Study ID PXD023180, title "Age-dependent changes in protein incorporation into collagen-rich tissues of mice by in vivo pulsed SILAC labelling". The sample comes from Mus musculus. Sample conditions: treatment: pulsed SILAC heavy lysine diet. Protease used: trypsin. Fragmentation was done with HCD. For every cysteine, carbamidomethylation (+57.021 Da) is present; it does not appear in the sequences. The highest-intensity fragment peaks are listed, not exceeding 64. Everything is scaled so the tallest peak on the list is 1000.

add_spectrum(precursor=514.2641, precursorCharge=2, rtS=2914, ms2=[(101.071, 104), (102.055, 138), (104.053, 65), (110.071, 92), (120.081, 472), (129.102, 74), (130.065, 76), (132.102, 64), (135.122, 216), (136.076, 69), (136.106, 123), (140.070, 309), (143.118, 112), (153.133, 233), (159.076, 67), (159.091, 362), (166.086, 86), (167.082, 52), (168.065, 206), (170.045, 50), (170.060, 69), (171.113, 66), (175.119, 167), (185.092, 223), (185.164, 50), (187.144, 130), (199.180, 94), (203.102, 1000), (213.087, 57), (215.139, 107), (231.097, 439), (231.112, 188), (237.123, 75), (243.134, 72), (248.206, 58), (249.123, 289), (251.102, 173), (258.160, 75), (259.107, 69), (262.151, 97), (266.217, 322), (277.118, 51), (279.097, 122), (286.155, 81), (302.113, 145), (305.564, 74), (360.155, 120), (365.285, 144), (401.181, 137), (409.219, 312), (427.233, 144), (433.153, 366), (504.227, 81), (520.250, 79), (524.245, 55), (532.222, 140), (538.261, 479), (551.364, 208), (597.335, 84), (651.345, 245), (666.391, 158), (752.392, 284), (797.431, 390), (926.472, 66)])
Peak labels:
153.133: y1
266.217: y2
365.285: y3
551.364: y4
666.391: y5
797.431: y6
926.472: y7
231.097: b2
135.122: y1-H2O
136.106: y1-NH3
248.206: y2-H2O
213.087: b2-H2O
203.102: a2
401.181: int DWV
433.153: int MDW
532.222: int MDWV
102.055: Imm-E
104.053: Imm-M
159.091: Imm-W
Peptide call: TEMDWVLK[Label:13C(6)] [99%]
Elemental formula: C40[13C]6H72N10O14S
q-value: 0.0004
Species: Mus musculus
Neutral mass: 1026.514 Da
Residues whose order the peaks leave open: none